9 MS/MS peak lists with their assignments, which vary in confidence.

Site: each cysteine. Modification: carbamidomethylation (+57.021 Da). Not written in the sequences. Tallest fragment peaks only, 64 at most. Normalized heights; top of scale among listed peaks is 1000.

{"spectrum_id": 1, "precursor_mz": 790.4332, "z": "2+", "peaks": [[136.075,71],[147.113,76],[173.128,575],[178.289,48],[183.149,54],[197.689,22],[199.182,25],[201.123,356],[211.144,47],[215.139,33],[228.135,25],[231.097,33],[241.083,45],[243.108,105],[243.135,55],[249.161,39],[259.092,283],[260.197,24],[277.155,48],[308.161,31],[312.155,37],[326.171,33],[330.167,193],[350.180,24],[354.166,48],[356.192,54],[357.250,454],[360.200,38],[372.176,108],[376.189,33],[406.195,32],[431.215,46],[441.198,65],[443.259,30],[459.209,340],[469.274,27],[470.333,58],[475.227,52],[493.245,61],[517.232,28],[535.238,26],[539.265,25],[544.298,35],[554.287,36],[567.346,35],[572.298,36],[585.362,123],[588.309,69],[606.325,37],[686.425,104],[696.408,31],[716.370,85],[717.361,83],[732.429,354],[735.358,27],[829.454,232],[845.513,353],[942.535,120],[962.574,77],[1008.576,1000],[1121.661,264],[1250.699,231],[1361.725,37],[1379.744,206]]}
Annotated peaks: 136.075 Imm-Y, 147.113 y1, 173.128 a2, 183.149 int LP-CO, 201.123 b2, 211.144 int LP, 215.139 int LE-CO, 231.097 int EE-CO, 241.083 int EE-H2O, 243.135 int LE, 249.161 int IY-CO, 259.092 int EE, 260.197 y2, 277.155 int IY, 308.161 int S[Formyl]LP-H2O, 312.155 b3-H2O, 326.171 int S[Formyl]LP, 330.167 b3, 354.166 int LEE-H2O, 357.250 y3, 372.176 int LEE, 376.189 int LFS[Formyl], 406.195 int EIY, 431.215 a4, 441.198 b4-H2O, 459.209 b4, 470.333 y4, 535.238 int EEIY, 544.298 a5, 554.287 b5-H2O, 567.346 y5-H2O, 572.298 b5, 585.362 y5, 732.429 y6, 735.358 b6, 845.513 y7, 1008.576 y8, 1121.661 y9, 1250.699 y10, 1361.725 y11-H2O, 1379.744 y11
Match: SLEEIYLFS[Formyl]LPIK (prob. 90%)
Order taken from the database: S1-L2

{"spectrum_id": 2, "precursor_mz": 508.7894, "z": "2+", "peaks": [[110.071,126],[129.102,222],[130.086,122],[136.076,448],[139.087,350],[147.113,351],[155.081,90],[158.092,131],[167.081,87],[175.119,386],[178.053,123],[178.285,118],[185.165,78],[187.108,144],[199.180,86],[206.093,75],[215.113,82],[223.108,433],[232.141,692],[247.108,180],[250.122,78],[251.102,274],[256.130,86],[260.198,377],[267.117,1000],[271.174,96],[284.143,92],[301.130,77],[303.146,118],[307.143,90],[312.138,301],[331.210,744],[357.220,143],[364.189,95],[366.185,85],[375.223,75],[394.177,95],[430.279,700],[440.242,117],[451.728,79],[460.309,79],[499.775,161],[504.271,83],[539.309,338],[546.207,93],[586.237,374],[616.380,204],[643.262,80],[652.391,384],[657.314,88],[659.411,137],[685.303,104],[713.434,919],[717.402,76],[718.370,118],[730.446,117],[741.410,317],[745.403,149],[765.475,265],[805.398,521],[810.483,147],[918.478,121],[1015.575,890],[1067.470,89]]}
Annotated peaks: 110.071 Imm-H, 136.076 Imm-Y, 158.092 y1-NH3, 175.119 y1, 223.108 a2, 251.102 b2, 364.189 b3, 440.242 y3, 499.775 parent-NH3^2, 539.309 y4, 652.391 y5, 765.475 y6, 1015.575 parent
Match: SYLIVHQR via the M+1 peak (prob. 98%)
Order taken from the database: S1-Y2, H6-Q7

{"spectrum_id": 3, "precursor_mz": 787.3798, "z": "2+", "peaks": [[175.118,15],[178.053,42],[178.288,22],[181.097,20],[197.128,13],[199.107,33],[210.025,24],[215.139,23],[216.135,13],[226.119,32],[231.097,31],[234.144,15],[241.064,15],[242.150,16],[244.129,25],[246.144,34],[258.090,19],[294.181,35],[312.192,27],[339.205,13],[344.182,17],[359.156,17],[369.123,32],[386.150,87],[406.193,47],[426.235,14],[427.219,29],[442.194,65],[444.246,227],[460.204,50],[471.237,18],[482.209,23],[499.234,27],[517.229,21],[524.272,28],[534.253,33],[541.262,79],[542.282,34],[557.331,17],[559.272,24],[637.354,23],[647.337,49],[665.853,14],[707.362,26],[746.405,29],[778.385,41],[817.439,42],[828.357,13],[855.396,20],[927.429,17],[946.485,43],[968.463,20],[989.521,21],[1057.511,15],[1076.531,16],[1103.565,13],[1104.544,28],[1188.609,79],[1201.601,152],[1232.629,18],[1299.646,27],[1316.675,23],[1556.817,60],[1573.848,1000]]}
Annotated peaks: 216.135 y2-H2O, 234.144 y2, 258.090 b2, 339.205 int PQI, 369.123 b3-NH3, 386.150 b3, 406.193 y4, 471.237 a4, 482.209 b4-NH3, 499.234 b4, 517.229 y5-NH3, 534.253 y5, 647.337 y6, 707.362 y13^2, 746.405 y7, 817.439 y8, 828.357 b7, 927.429 b8, 946.485 y9, 1057.511 y10-H2O, 1188.609 y11, 1299.646 y12-NH3, 1316.675 y12
Match: CPQIEEAVIQS[Formyl]GSK (prob. 80%); else CPQIEEAVIQSGS[Formyl]K (prob. 10%)

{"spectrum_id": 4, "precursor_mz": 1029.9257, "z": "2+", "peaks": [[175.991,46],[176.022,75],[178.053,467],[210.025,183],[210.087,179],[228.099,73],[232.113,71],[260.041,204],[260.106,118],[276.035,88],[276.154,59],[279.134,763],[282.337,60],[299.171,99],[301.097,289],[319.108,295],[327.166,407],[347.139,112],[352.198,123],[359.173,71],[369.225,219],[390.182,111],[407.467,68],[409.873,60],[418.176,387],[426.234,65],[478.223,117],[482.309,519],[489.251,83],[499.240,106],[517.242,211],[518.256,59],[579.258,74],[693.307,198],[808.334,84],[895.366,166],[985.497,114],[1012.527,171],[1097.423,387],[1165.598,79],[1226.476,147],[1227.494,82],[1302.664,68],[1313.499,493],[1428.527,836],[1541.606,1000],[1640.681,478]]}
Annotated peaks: 232.113 int CV-CO, 260.106 int CV, 276.154 y2, 301.097 b3-H2O, 319.108 b3, 347.139 int SCV, 359.173 int CVV, 390.182 a4, 418.176 b4, 489.251 a5, 499.240 b5-H2O, 517.242 b5, 579.258 y5, 693.307 y6, 808.334 y7, 895.366 y8, 1097.423 y10, 1226.476 y11, 1313.499 y12, 1428.527 y13, 1541.606 y14, 1640.681 y15
Match: ASCVVIDSESDSDNTSDEK via the M+1 peak (prob. 99%)
Order taken from the database: A1-C3, S10-D11, T15-D17, E18-K19

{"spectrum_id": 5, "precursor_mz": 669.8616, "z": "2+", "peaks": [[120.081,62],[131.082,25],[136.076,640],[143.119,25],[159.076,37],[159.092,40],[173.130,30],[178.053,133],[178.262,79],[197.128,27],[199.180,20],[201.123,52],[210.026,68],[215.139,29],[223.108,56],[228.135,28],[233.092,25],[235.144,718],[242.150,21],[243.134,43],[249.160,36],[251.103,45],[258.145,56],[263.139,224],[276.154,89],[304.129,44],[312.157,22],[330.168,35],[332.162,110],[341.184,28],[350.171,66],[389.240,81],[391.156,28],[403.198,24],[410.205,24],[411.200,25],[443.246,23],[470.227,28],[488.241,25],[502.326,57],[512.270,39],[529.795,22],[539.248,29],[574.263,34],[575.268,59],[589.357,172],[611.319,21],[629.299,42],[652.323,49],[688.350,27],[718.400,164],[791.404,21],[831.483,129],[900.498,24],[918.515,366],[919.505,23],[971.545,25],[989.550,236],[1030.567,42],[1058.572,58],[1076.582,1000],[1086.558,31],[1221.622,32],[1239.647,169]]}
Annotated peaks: 131.082 int SA-CO, 136.076 Imm-Y, 159.076 int SA, 173.130 int SL-CO, 201.123 int SL, 215.139 int LE-CO, 223.108 int YS-CO, 233.092 int YS-H2O, 235.144 a2, 243.134 int LE, 251.103 int YS, 258.145 y2-H2O, 263.139 b2, 276.154 y2, 312.157 int SLE-H2O, 330.168 int SLE, 332.162 b3-H2O, 350.171 b3, 389.240 y3, 403.198 b4-H2O, 502.326 y4, 529.795 y10-H2O^2, 589.357 y5, 611.319 y11-H2O^2, 718.400 y6, 831.483 y7, 900.498 y8-H2O, 918.515 y8, 971.545 y9-H2O, 989.550 y9, 1058.572 y10-H2O, 1076.582 y10, 1239.647 y11
Match: VYSASLESLLT[Formyl]K (prob. 90%)
Order taken from the database: T11-K12

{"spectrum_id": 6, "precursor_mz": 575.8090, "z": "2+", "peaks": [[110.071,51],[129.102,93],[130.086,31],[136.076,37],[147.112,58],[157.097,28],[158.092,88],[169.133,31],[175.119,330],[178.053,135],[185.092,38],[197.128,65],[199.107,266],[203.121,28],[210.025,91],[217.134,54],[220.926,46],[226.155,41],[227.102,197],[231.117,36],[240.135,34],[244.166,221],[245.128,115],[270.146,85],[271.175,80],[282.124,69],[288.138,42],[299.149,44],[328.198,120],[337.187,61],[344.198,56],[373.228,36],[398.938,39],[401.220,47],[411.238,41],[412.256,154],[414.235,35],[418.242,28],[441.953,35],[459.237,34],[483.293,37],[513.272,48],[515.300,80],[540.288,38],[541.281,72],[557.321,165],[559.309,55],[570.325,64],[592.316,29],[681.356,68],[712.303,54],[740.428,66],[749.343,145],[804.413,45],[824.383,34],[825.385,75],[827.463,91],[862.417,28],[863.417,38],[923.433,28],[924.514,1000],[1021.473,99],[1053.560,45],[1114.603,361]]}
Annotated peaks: 129.102 y1-H2O, 130.086 y1-NH3, 147.112 y1, 199.107 a2, 226.155 y2-H2O, 227.102 b2, 240.135 int APA, 244.166 y2, 337.187 int APAP, 412.256 y4, 414.235 y8^2, 483.293 y5, 570.325 y6, 827.463 y8, 924.514 y9, 1053.560 y10
Match: PEPT[Formyl]KSAPAPK (prob. 75%); else PEPTK[Formyl]SAPAPK (prob. 10%)

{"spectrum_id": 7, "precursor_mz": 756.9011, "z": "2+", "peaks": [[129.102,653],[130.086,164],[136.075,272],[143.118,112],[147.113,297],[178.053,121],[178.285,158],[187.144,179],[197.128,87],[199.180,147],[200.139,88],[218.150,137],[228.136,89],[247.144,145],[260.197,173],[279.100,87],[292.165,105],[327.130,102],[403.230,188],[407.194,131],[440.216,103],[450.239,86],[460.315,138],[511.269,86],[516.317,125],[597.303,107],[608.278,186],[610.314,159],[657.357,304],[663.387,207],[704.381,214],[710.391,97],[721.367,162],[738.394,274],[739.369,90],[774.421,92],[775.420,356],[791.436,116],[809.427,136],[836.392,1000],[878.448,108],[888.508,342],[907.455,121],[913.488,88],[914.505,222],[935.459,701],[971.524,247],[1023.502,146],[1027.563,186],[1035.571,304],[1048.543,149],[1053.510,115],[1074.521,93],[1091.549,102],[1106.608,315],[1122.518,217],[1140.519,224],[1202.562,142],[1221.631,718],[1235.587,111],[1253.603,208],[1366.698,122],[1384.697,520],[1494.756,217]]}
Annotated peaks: 129.102 y1-H2O, 130.086 y1-NH3, 136.075 Imm-Y, 147.113 y1, 260.197 y2, 279.100 int YD, 292.165 b2, 407.194 b3, 460.315 y4, 608.278 b5-NH3, 704.381 y6, 775.420 y7, 809.427 b7, 888.508 y8, 1035.571 y9, 1106.608 y10, 1122.518 b10-H2O, 1140.519 b10, 1221.631 y11, 1235.587 b11-H2O, 1253.603 b11, 1366.698 b12, 1384.697 y12
Match: KYDAFLAS[Formyl]ESLIK (prob. 75%); else KYDAFLASES[Formyl]LIK (prob. 10%)

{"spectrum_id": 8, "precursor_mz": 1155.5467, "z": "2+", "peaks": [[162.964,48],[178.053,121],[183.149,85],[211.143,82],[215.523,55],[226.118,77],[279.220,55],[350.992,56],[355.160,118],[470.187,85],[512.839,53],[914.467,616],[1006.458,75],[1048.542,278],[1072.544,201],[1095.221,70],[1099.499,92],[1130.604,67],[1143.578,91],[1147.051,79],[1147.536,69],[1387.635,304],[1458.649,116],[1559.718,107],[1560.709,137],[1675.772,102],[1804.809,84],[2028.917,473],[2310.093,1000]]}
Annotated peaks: 183.149 a2, 211.143 b2, 226.118 int PQ, 355.160 int PQE, 470.187 int PQED, 914.467 y8, 1006.458 y19-NH3^2, 1072.544 y10, 1143.578 y11, 1147.051 parent-NH3^2, 1387.635 y13, 1559.718 y15, 1560.709 y15+i, 2028.917 y19, 2310.093 parent
Match: LPAPQEDTAS[Formyl]EAGTPQGEVQTR (prob. 40%)

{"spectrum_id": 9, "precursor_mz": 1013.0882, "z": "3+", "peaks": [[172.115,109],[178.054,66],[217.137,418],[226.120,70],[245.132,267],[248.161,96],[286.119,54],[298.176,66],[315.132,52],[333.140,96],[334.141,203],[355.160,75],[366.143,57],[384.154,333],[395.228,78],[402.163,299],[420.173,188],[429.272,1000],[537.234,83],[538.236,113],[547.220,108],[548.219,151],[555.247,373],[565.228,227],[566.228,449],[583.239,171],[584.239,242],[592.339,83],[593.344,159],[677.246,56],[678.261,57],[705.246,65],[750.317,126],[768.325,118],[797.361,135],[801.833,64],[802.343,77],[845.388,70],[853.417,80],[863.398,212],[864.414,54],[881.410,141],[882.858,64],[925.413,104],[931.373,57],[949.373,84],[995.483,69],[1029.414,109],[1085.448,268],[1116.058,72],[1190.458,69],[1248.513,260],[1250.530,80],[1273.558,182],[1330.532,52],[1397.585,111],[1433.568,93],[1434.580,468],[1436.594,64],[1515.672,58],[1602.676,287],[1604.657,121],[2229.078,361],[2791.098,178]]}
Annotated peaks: 217.137 a2, 226.120 int PAG, 245.132 b2, 248.161 y2, 355.160 int PAGE, 395.228 y3, 538.236 y4-NH3, 797.361 y6, 801.833 y13^2, 925.413 y7, 931.373 y15^2, 949.373 b7, 1085.448 y8, 1248.513 y9, 1273.558 b10, 1330.532 y21^2, 1433.568 b11, 1434.580 y11, 1602.676 y13, 2791.098 y22
Match: MLMFECHPQVCPAGEYCQNQCFTK via the M+2 peak (prob. 99%)
Order taken from the database: M1-L2, F4-H7, P8-Q9, P12-A13, G14-E15, N19-C21, T23-K24

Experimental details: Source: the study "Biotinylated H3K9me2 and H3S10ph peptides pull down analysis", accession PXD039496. organism=Mus musculus. Mouse spermatogonial stem cells were differentiated in vitro for 48 h by co-culture with testicular somatic cells, and lysates were used for pull-down with biotinylated histone H3 peptides. Unmodified H3, H3K9me2 and H3S10ph peptide baits (three replicates each) were compared to identify modification-specific binding proteins. The protease used was trypsin. Which instrument? Orbitrap Fusion Lumos. The software merged each recognised isotope cluster into one peak at charge 1.